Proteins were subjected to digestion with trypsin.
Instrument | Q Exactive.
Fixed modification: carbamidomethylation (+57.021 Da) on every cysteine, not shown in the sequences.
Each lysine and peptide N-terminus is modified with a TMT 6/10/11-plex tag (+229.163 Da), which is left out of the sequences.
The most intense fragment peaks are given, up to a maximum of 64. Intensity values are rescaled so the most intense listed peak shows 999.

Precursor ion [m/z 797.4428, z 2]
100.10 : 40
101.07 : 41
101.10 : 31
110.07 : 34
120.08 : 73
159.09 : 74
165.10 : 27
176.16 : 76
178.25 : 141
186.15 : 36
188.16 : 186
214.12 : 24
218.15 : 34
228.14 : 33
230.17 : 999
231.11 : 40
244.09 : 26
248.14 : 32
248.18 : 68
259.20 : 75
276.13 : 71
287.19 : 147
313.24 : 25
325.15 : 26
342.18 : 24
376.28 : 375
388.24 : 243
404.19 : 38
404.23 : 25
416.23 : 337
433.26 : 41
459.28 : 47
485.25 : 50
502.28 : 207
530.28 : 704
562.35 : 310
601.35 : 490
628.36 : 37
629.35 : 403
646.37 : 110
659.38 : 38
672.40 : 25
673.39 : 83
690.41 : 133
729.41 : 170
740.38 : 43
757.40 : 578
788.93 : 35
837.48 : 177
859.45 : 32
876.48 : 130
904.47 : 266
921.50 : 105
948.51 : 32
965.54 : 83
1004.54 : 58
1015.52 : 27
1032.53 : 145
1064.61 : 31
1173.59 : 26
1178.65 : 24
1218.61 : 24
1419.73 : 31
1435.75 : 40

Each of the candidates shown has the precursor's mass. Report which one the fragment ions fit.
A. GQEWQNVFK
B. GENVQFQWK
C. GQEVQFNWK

GENVQFQWK, labeled B.

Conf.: firm, 99%
Ion assignments:
101.07: Q immonium
120.08: F immonium
159.09: W immonium
214.12: internal NV
228.14: internal VQ
230.17: cleaved tag
244.09: internal EN
248.14: internal QF-CO
259.20: a1
276.13: internal QF
287.19: b1
342.18: internal NVQ
376.28: y1
388.24: a2
404.19: internal QFQ
416.23: b2
502.28: a3
530.28: b3
562.35: y2
601.35: a4
629.35: b4
672.40: y3-H2O
673.39: y3-NH3
690.41: y3
729.41: a5
740.38: b5-NH3
757.40: b5
788.93: precursor-NH3++
837.48: y4
876.48: a6
904.47: b6
948.51: y5-NH3
965.54: y5
1004.54: a7
1032.53: b7
1064.61: y6
1178.65: y7
1218.61: b8